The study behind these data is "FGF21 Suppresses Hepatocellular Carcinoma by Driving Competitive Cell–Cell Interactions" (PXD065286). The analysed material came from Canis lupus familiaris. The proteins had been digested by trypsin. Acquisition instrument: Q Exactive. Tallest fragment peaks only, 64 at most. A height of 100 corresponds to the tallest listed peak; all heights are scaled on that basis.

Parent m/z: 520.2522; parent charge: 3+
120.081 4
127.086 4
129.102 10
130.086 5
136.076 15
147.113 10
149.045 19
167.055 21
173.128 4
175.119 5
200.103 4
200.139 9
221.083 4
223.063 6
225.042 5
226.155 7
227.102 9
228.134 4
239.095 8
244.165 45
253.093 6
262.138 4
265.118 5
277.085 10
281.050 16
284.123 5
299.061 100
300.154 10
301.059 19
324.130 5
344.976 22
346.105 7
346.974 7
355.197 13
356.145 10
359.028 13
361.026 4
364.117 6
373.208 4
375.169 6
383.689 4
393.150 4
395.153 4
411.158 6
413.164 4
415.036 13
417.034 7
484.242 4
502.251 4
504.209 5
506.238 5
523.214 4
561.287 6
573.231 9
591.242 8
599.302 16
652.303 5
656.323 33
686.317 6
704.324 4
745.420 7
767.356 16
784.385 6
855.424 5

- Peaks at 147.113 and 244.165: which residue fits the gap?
  Here the gap is 97.052, a match for proline (P) with its residue mass of 97.053.

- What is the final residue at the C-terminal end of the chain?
  Residue: lysine (K).

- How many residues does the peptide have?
  14 residues.

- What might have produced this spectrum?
  NLM[Oxidation]ESLAQGPEEPK
Confidence: firm

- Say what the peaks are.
  129.102: y1-H2O, 130.086: y1-NH3, 147.113: y1, 200.139: a2, 226.155: y2-H2O, 228.134: b2, 244.165: y2, 284.123: internal-GPE, 300.154: y5++, 346.105: internal-M[Oxidation]ES-H2O, 355.197: y3-H2O, 356.145: internal-PEE, 364.117: internal-M[Oxidation]ES, 373.208: y3, 375.169: b3, 383.689: y7-H2O++, 413.164: internal-GPEE, 484.242: y4-H2O, 502.251: y4, 504.209: b4, 573.231: b5-H2O, 591.242: b5, 599.302: y5, 656.323: y6, 686.317: b6-H2O, 704.324: b6, 767.356: y7-NH3, 784.385: y7, 855.424: y8

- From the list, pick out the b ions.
  b2, b3, b4, b5 and b6.

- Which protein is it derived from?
  mitogen-activated protein kinase kinase kinase (MAP3K5, A0A8C0M897), residues 1060 to 1073.